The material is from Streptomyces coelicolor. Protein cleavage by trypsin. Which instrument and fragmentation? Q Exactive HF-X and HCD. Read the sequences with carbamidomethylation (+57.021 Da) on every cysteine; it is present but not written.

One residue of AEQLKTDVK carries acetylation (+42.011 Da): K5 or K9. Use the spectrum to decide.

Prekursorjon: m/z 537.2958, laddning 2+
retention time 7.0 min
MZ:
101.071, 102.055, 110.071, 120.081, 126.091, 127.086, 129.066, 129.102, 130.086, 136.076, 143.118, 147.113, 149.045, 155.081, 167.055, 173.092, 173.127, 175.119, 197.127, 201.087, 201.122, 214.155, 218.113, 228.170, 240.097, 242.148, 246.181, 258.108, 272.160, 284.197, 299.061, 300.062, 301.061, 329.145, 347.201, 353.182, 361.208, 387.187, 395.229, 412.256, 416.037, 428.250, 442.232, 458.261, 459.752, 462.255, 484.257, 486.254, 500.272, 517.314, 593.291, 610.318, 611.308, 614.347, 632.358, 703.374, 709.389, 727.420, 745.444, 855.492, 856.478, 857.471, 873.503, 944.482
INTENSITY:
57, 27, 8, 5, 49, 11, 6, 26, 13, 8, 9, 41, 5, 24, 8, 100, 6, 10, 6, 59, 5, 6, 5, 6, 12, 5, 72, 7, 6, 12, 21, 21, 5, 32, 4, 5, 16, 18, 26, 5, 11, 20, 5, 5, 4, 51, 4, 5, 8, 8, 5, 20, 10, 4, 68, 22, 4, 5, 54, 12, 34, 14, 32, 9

Localized to K5: AEQLK(ac)TDVK. The fragment evidence, y1 at 147.113, y2 at 246.181 and y4 at 462.255, agrees with K5 but not with K9.

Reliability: 99%
Identified fragments: 173.092 = a2, 246.181 = y2, 632.358 = y5, 201.087 = b2, 101.071 = imm Q, 745.444 = y6, 462.255 = y4, 126.091 = imm K(ac)-NH3, 147.113 = y1, 856.478 = y7-NH3, 873.503 = y7, 329.145 = b3, 102.055 = imm E, 129.102 = y1-H2O, 428.250 = y7-H2O^2, 387.187 = int. K(ac)TD, 361.208 = y3, 130.086 = y1-NH3, 240.097 = int. EQ-H2O, 284.197 = int. LK(ac), 855.492 = y7-H2O, 143.118 = imm K(ac), 500.272 = int. LK(ac)TD, 258.108 = int. EQ, 214.155 = int. QL-CO, 272.160 = int. K(ac)T, 228.170 = y2-H2O, 242.148 = int. QL, 486.254 = int. K(ac)TDV, 442.232 = b4, 412.256 = int. QLK(ac), 614.347 = y5-H2O